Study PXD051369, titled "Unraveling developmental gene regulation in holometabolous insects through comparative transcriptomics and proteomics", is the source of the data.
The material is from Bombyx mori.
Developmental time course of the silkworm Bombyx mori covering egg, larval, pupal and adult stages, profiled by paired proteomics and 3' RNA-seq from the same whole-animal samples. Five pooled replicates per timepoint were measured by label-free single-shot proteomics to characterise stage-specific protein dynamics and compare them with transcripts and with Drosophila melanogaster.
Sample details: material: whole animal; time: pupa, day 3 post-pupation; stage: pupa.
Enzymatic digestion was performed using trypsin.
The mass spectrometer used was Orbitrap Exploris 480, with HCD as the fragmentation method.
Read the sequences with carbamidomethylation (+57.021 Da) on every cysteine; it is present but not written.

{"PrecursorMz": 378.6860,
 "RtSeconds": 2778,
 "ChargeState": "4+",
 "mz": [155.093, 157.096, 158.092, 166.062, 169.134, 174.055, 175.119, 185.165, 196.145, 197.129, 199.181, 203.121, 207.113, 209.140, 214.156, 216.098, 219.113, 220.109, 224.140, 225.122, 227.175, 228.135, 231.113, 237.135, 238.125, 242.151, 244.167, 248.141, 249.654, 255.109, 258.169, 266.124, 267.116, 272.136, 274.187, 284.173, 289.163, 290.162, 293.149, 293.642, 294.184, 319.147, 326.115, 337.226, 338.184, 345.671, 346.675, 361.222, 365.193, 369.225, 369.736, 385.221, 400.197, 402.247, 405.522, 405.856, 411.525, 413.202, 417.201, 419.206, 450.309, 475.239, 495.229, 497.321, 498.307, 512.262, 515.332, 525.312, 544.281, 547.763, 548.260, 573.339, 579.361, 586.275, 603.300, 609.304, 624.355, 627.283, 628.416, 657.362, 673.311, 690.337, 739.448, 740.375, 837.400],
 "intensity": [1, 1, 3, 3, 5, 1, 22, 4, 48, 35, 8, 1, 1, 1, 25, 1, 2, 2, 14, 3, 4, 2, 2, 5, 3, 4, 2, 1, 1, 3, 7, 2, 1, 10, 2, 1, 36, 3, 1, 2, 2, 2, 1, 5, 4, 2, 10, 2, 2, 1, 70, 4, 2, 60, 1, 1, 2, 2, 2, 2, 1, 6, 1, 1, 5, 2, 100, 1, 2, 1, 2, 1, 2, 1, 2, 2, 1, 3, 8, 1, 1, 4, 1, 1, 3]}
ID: YVHQFFSQHYR
ID confidence: 0.90
Mods: none | Formula: C72H94N20O17 | Theoretical neutral mass: 1510.7106 Da | Mass error: +2.8 ppm | Matched intensity: 10% | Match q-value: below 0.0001 | Protein: Reverse transcriptase domain-containing protein (692903, A0A8R2QR47) | Location: 920-930 | Order taken from the database: Y1-V2, Q4-F5
Interpreted peaks: y(1)-NH3 = 158.092, y(1) = 175.119, y(3)++ = 238.125, y(4)-NH3++ = 293.642, y(2) = 338.184, y(5)++ = 345.671, b(3) = 400.197, y(9)+++ = 417.201, y(6)++ = 419.206, y(3) = 475.239, y(8)-H2O++ = 547.763, y(8)-NH3++ = 548.260, y(4)-NH3 = 586.275, y(4) = 603.300, y(5)-NH3 = 673.311, y(5) = 690.337, y(6) = 837.400